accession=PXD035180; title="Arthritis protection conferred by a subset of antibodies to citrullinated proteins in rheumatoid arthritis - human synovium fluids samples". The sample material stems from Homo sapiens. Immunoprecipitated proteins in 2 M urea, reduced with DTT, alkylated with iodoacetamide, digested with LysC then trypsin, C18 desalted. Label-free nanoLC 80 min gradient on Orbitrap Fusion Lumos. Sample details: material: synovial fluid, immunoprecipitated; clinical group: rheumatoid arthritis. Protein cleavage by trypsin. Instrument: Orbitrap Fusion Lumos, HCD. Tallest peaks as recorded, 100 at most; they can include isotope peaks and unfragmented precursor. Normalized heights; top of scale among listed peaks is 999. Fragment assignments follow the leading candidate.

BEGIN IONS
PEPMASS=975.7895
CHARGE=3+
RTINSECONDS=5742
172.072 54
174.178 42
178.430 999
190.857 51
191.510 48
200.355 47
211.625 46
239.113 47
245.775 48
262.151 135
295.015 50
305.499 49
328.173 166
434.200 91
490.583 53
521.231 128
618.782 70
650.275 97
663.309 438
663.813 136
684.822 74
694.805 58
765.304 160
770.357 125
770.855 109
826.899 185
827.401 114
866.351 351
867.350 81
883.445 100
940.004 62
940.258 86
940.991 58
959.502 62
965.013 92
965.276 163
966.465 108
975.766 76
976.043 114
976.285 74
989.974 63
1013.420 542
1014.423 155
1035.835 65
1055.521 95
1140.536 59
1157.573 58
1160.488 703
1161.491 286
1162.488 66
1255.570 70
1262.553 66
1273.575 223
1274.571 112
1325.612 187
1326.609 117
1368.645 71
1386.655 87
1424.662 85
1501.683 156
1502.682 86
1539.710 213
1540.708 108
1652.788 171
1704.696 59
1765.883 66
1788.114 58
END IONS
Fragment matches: b_1 (172.072), y_2 (262.151), b_2 (328.173), y_4 (434.200), y_5 (521.231), b_11-H2O++ (618.782), y_6 (650.275), b_12++ (663.309), b_12++ 13C (663.813), y_12-H2O++ (684.822), y_7 (765.304), b_14++ (770.357), b_14++ 13C (770.855), b_15++ (826.899), b_15++ 13C (827.401), y_8 (866.351), y_8 13C (867.350), b_16++ (883.445), b_8 (966.465), y_9 (1013.420), y_9 13C (1014.423), b_10 (1140.536), y_10 (1160.488), y_10 13C (1161.491), y_10 13C2 (1162.488), y_11-H2O (1255.570), y_11 (1273.575), y_11 13C (1274.571), b_12 (1325.612), b_12 13C (1326.609), y_12-H2O (1368.645), y_12 (1386.655), y_13 (1501.683), y_13 13C (1502.682), b_14 (1539.710), b_14 13C (1540.708), b_15 (1652.788), b_16 (1765.883)
Rank 1: (carb)-QRPPDLDTSSNAVDLLFFTDESGDSR
Certainty: 80%